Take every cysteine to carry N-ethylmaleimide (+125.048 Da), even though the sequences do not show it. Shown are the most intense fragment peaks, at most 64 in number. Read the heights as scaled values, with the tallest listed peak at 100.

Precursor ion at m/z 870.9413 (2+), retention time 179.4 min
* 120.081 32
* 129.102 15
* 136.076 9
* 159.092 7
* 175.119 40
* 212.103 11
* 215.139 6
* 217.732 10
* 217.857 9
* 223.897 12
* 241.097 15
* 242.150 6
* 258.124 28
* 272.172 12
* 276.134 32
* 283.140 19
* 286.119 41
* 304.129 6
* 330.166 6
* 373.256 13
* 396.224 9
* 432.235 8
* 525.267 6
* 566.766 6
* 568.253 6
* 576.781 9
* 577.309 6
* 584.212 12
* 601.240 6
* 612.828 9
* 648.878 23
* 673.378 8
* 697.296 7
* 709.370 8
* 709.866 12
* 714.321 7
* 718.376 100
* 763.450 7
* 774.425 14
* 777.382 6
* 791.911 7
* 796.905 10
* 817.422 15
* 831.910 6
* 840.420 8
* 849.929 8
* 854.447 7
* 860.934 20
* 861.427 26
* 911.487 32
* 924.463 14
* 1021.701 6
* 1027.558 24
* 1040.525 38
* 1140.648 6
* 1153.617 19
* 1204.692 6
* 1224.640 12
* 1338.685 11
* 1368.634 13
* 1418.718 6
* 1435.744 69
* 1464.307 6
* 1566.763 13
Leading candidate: CSERLPLPMSEVVR
Reliability: firm, 99%
Mods: only the fixed ones
Formula: C74H125N21O23S2
Calculated mass: 1739.8699 Da
Backbone bonds with an ion: 7 of 13
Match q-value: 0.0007
Protein: E1 ubiquitin-activating enzyme (Uba1, Q8T0L3)
Position in protein: 1140-1153
Peak identities:
* 120.081 32 (none)
* 129.102 15 (none)
* 136.076 9 (none)
* 159.092 7 (none)
* 175.119 40 (y1)
* 212.103 11 (none)
* 215.139 6 (none)
* 217.732 10 (none)
* 217.857 9 (none)
* 223.897 12 (none)
* 241.097 15 (none)
* 242.150 6 (none)
* 258.124 28 (none)
* 272.172 12 (none)
* 276.134 32 (none)
* 283.140 19 (none)
* 286.119 41 (none)
* 304.129 6 (none)
* 330.166 6 (none)
* 373.256 13 (y3)
* 396.224 9 (none)
* 432.235 8 (none)
* 525.267 6 (none)
* 566.766 6 (none)
* 568.253 6 (none)
* 576.781 9 (b9 2+)
* 577.309 6 (none)
* 584.212 12 (b4-NH3)
* 601.240 6 (b4)
* 612.828 9 (none)
* 648.878 23 (y11 2+)
* 673.378 8 (none)
* 697.296 7 (b5-NH3)
* 709.370 8 (none)
* 709.866 12 (none)
* 714.321 7 (b5)
* 718.376 100 (none)
* 763.450 7 (none)
* 774.425 14 (none)
* 777.382 6 (none)
* 791.911 7 (none)
* 796.905 10 (none)
* 817.422 15 (y7)
* 831.910 6 (none)
* 840.420 8 (none)
* 849.929 8 (none)
* 854.447 7 (none)
* 860.934 20 (none)
* 861.427 26 (none)
* 911.487 32 (none)
* 924.463 14 (b7)
* 1021.701 6 (none)
* 1027.558 24 (y9)
* 1040.525 38 (none)
* 1140.648 6 (y10)
* 1153.617 19 (none)
* 1204.692 6 (none)
* 1224.640 12 (none)
* 1338.685 11 (none)
* 1368.634 13 (b11)
* 1418.718 6 (none)
* 1435.744 69 (none)
* 1464.307 6 (none)
* 1566.763 13 (b13)

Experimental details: Taxonomy: Drosophila melanogaster. Sample conditions: strain: S2R+; material: cells; genotype: control knockdown (lacZ dsRNA). Protease for the digest: trypsin. Spectra from Q Exactive Plus, fragmentation method HCD.